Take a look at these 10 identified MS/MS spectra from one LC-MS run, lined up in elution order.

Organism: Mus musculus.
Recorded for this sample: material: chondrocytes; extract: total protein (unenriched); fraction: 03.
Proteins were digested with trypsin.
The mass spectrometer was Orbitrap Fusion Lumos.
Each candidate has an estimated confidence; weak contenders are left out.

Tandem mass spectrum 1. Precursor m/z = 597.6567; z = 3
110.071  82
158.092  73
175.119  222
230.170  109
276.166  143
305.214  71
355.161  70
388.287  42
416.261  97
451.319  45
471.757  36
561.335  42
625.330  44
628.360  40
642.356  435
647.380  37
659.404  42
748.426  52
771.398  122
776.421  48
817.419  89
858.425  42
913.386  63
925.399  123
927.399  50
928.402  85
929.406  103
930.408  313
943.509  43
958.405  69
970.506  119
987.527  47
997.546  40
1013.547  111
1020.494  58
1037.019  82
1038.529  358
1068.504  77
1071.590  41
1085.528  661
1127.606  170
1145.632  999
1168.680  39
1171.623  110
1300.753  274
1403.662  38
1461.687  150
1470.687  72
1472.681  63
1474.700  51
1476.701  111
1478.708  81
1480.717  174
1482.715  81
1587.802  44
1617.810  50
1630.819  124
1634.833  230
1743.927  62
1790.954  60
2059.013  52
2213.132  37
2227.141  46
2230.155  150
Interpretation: [TMTpro]-K[TMTpro]ESTNSMETR [highly likely, 90%]
Precursor mass error: -0.4 ppm | Residues whose order the peaks leave open: K1-E2, S3-N5, M7-E8
Interpreted peaks: [(158.092, "y1-17"), (175.119, "y1"), (276.166, "y2"), (305.214, "intact tag"), (628.360, "b6^2"), (925.399, "y8"), (1168.680, "b5"), (1790.954, "precursor")]
Likely co-fragmented peptide: [TMTpro]-RGEEGHDPK[TMTpro]EPEQLR, charge 4, m/z 597.07; its peaks: y3 416.261, y5 642.356, b3 647.380, y6 771.398, b4 776.421, b6 970.506, b7 1085.528, y8 1300.753, b10 1743.927

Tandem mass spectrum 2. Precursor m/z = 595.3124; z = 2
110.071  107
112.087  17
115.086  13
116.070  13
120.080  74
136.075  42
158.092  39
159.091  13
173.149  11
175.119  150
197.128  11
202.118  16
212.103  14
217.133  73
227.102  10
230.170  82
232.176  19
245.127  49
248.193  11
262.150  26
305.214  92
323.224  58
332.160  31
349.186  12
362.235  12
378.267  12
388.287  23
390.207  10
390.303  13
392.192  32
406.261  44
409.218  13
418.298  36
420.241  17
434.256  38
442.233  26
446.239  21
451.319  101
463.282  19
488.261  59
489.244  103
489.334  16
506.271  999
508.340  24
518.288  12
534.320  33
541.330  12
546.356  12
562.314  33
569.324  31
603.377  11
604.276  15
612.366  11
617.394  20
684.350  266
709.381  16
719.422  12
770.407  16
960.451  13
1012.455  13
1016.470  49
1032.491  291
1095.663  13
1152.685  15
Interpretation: [TMTpro]-TYDPFSR [almost certain, 99%]
Precursor mass error: +0.2 ppm | Residues whose order the peaks leave open: none
Interpreted peaks: [(112.087, "immonium R-17"), (120.080, "immonium F"), (136.075, "immonium Y"), (158.092, "y1-17"), (175.119, "y1"), (245.127, "y2-17"), (262.150, "y2"), (305.214, "intact tag"), (332.160, "int PFS"), (378.267, "a1"), (392.192, "y3-17"), (406.261, "b1"), (409.218, "y3"), (488.261, "y4-18"), (489.244, "y4-17"), (506.271, "y4"), (541.330, "a2"), (569.324, "b2"), (604.276, "y5-17"), (684.350, "b3")]

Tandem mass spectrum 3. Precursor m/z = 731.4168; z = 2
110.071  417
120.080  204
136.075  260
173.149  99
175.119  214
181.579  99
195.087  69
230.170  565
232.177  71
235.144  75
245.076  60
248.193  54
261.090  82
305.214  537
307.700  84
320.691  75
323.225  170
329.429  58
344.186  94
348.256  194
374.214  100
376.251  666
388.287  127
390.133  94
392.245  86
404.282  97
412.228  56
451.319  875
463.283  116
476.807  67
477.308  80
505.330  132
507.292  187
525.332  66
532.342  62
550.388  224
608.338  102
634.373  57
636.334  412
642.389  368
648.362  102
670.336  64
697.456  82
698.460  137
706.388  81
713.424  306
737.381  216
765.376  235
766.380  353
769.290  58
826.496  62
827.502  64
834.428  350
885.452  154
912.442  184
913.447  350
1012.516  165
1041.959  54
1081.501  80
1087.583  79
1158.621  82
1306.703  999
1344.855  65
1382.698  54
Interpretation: [TMTpro]-AMEEFVK[TMTpro] [almost certain, 99%]
Precursor mass error: -0.3 ppm | Residues whose order the peaks leave open: none
Interpreted peaks: [(120.080, "immonium F"), (305.214, "intact tag"), (348.256, "a1"), (376.251, "b1"), (390.133, "int MEE"), (451.319, "y1"), (507.292, "b2"), (550.388, "y2"), (608.338, "a3"), (636.334, "b3"), (697.456, "y3"), (737.381, "a4"), (765.376, "b4"), (826.496, "y4"), (827.502, "y4 M+1"), (912.442, "b5")]

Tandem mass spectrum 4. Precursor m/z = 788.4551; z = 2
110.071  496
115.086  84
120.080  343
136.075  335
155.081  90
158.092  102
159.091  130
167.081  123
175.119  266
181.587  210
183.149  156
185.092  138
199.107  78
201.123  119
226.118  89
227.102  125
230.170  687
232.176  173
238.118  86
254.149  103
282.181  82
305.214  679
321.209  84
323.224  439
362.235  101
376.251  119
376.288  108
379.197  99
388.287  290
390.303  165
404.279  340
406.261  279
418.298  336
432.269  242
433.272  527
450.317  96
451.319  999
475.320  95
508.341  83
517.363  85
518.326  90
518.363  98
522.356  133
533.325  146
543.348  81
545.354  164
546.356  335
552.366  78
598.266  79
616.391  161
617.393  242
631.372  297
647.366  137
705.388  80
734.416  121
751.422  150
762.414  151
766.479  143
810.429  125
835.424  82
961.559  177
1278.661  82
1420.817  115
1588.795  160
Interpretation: [TMTpro]-IDYNPFAK[TMTpro] [highly likely, 95%]
Precursor mass error: +0.2 ppm | Residues whose order the peaks leave open: Y3-N4, P5-F6
Interpreted peaks: [(120.080, "immonium F"), (136.075, "immonium Y"), (305.214, "intact tag"), (390.303, "a1"), (418.298, "b1"), (451.319, "y1"), (522.356, "y2"), (533.325, "b2"), (766.479, "y4"), (810.429, "b4")]

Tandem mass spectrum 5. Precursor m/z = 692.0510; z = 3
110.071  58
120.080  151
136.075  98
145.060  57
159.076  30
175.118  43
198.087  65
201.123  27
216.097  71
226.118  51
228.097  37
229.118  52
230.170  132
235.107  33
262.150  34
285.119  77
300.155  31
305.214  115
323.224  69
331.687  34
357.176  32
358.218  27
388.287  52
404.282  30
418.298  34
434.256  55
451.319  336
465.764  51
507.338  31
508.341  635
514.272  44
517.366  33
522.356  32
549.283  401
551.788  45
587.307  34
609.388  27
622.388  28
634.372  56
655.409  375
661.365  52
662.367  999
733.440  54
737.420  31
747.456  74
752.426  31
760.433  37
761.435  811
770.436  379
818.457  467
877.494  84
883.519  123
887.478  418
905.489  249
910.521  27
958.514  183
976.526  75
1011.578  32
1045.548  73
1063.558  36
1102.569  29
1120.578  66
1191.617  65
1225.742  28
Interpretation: [TMTpro]-EDLVGSASGALDFGK[TMTpro] [almost certain, 99%]
Precursor mass error: +3.5 ppm | Residues whose order the peaks leave open: none
Interpreted peaks: [(120.080, "immonium F"), (145.060, "int GS"), (159.076, "int SA"), (198.087, "int GSA-18"), (201.123, "int DL-28"), (216.097, "int GSA"), (229.118, "int DL"), (300.155, "int ALD"), (305.214, "intact tag"), (357.176, "int GALD"), (434.256, "b1"), (451.319, "y1"), (508.341, "y2"), (549.283, "b2"), (634.372, "a3"), (655.409, "y3"), (662.367, "b3"), (733.440, "a4"), (752.426, "y4-18"), (761.435, "b4"), (770.436, "y4"), (818.457, "b5"), (877.494, "a6"), (883.519, "y5"), (887.478, "b6-18"), (905.489, "b6"), (958.514, "b7-18"), (976.526, "b7"), (1011.578, "y7"), (1045.548, "b8-18"), (1063.558, "b8"), (1102.569, "b9-18"), (1120.578, "b9"), (1191.617, "b10")]

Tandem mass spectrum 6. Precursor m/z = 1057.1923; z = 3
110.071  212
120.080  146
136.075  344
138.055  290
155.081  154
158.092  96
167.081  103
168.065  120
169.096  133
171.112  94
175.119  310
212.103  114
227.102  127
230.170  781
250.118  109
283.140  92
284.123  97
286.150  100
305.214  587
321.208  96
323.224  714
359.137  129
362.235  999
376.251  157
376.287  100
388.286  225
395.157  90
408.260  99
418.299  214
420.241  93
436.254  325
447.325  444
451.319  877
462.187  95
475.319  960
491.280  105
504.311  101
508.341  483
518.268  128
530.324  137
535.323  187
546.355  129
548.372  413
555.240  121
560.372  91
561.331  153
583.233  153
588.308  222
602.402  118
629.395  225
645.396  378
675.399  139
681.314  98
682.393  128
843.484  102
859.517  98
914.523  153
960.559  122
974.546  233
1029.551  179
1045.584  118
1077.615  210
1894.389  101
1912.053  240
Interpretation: [TMTpro]-LQEALDAEM[Oxidation]LEDEAGVGGAGPGGAC[Carbamidomethyl]K[TMTpro] [highly likely, 90%]
Precursor mass error: -0.4 ppm | Residues whose order the peaks leave open: A4-L5, E8-G23, A24-C25
Interpreted peaks: [(305.214, "intact tag"), (418.299, "b1"), (451.319, "y1"), (546.355, "b2"), (675.399, "b3"), (682.393, "y3"), (859.517, "b5"), (974.546, "b6"), (1045.584, "b7")]

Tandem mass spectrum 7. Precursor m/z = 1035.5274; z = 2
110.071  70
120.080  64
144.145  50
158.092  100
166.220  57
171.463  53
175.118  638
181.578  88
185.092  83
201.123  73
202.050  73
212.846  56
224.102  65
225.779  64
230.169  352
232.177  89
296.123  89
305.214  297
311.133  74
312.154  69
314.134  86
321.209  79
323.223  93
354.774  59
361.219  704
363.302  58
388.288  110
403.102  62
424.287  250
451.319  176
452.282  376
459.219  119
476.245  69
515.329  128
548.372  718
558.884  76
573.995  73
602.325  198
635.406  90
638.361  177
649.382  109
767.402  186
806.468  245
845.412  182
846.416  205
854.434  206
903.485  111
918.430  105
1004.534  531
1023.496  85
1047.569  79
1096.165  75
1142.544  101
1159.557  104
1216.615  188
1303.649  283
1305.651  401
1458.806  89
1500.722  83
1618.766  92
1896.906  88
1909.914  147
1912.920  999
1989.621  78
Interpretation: [TMTpro]-FWESPDTVSQLDSVR [almost certain, 99%]
Precursor mass error: +0.6 ppm | Residues whose order the peaks leave open: P5-D6, V8-L11, S13-V14
Interpreted peaks: [(120.080, "immonium F"), (158.092, "y1-17"), (175.118, "y1"), (296.123, "int ESP-18"), (305.214, "intact tag"), (314.134, "int ESP"), (361.219, "y3"), (424.287, "a1"), (452.282, "b1"), (459.219, "y4-17"), (476.245, "y4"), (638.361, "b2"), (767.402, "b3"), (854.434, "b4"), (903.485, "y8"), (1004.534, "y9"), (1216.615, "y11"), (1303.649, "y12"), (1618.766, "y14")]

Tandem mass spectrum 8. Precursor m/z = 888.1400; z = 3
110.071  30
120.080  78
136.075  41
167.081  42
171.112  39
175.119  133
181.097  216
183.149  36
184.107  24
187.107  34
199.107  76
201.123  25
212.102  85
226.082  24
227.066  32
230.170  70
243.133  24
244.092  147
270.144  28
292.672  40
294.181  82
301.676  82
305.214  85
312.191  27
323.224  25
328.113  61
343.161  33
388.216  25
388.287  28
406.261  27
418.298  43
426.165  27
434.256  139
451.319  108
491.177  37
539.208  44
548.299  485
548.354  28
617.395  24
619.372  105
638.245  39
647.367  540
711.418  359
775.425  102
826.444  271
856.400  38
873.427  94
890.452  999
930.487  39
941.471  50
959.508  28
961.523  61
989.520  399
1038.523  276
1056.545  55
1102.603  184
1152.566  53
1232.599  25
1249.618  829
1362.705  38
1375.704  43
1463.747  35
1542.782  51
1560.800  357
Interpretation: [TMTpro]-ENVQDVLPTLPNPDDYFLLR [almost certain, 99%]
Precursor mass error: +0.3 ppm | Residues whose order the peaks leave open: F17-L19
Interpreted peaks: [(120.080, "immonium F"), (136.075, "immonium Y"), (171.112, "int PT-28"), (175.119, "y1"), (181.097, "int PT-18"), (184.107, "int PN-28"), (199.107, "int PT"), (212.102, "int PN"), (244.092, "int QD"), (294.181, "int LPT-18"), (305.214, "intact tag"), (312.191, "int LPT"), (328.113, "int PDD"), (343.161, "int VQD"), (406.261, "a1"), (426.165, "int DYF"), (434.256, "b1"), (491.177, "int PDDY"), (539.208, "int PNPDD"), (548.299, "b2"), (548.354, "y4"), (619.372, "a3"), (638.245, "int PDDYF"), (647.367, "b3"), (711.418, "y5"), (775.425, "b4"), (826.444, "y6"), (873.427, "b5-17"), (890.452, "b5"), (941.471, "y7"), (961.523, "a6"), (989.520, "b6"), (1038.523, "y8"), (1102.603, "b7"), (1152.566, "y9"), (1232.599, "y10-17"), (1249.618, "y10"), (1362.705, "y11"), (1463.747, "y12"), (1542.782, "y13-18"), (1560.800, "y13")]

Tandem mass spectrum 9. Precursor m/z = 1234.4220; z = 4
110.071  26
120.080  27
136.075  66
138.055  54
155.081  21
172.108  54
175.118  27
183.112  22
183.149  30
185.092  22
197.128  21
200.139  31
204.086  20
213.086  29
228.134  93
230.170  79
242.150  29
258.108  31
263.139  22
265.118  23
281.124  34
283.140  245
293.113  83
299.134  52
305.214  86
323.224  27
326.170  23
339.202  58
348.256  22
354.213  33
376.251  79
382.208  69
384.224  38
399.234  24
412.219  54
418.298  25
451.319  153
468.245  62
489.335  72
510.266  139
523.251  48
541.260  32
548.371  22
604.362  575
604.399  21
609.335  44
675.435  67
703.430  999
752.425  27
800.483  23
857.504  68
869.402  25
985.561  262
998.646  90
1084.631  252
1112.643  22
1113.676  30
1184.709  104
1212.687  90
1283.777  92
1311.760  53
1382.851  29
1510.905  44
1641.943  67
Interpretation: [TMTpro]-AIDVPGQVQVYELQPSNLEAEQPLQEIMGAVVADK[TMTpro]DK[TMTpro] [almost certain, 99%]
Precursor mass error: +0.4 ppm | Residues whose order the peaks leave open: Y11-I27, G29-A30, K35-D36
Interpreted peaks: [(136.075, "immonium Y"), (155.081, "int PG"), (185.092, "int PS"), (197.128, "int VP"), (200.139, "int QV-28"), (228.134, "int QV"), (242.150, "int LQ"), (258.108, "int EQ"), (263.139, "int VY"), (265.118, "int YE-28"), (281.124, "int PSN-18"), (283.140, "int PGQ"), (293.113, "int YE"), (299.134, "int PSN"), (305.214, "intact tag"), (339.202, "int LQP"), (348.256, "a1"), (376.251, "b1"), (382.208, "int VPGQ"), (412.219, "int PSNL"), (451.319, "y1"), (468.245, "int ELQP"), (489.335, "b2"), (510.266, "int PGQVQ"), (541.260, "int PSNLE"), (604.362, "b3"), (609.335, "int PGQVQV"), (675.435, "a4"), (703.430, "b4"), (800.483, "b5"), (857.504, "b6"), (985.561, "b7"), (998.646, "y3"), (1084.631, "b8"), (1113.676, "y4"), (1184.709, "y5"), (1212.687, "b9"), (1283.777, "y6"), (1311.760, "b10"), (1382.851, "y7"), (1510.905, "y9"), (1641.943, "y10")]

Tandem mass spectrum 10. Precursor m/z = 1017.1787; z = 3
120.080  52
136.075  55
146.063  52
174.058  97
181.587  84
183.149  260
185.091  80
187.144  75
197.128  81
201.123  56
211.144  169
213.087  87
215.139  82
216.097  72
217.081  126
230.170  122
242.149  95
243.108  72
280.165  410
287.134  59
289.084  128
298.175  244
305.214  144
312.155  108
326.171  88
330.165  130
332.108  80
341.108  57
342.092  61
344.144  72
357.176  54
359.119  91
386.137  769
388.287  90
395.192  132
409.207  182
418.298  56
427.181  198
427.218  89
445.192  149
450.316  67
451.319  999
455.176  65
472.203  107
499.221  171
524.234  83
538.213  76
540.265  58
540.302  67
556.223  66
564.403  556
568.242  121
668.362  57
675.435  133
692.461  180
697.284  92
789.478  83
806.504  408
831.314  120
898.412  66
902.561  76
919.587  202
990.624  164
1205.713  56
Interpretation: [Acetyl]-MDPLSELQDDLTLDDTSQALNQLK[TMTpro] [highly likely, 90%]
Precursor mass error: +0.3 ppm | Residues whose order the peaks leave open: S5-T16, S17-Q18
Interpreted peaks: [(146.063, "a1"), (174.058, "b1"), (183.149, "int PL-28"), (185.091, "int DP-28"), (187.144, "int LT-28"), (197.128, "int LT-18"), (201.123, "int LS"), (211.144, "int PL"), (213.087, "int DP"), (215.139, "int LT"), (216.097, "int SQ"), (217.081, "int SE"), (242.149, "int LQ"), (243.108, "int NQ"), (280.165, "int PLS-18"), (287.134, "int SQA"), (289.084, "b2"), (298.175, "int PLS"), (305.214, "intact tag"), (312.155, "int LSE-18"), (326.171, "int DPL"), (330.165, "int LSE"), (332.108, "int DDT"), (344.144, "int DDL"), (357.176, "int LQD"), (359.119, "int QDD"), (386.137, "b3"), (427.218, "int PLSE"), (445.192, "int DDLT"), (451.319, "y1"), (472.203, "int LQDD"), (499.221, "b4"), (540.302, "int PLSEL"), (564.403, "y2"), (568.242, "b5-18"), (668.362, "int PLSELQ"), (675.435, "y3-17"), (692.461, "y3"), (697.284, "b6-18"), (789.478, "y4-17"), (806.504, "y4"), (902.561, "y5-17"), (919.587, "y5"), (990.624, "y6"), (1205.713, "y8")]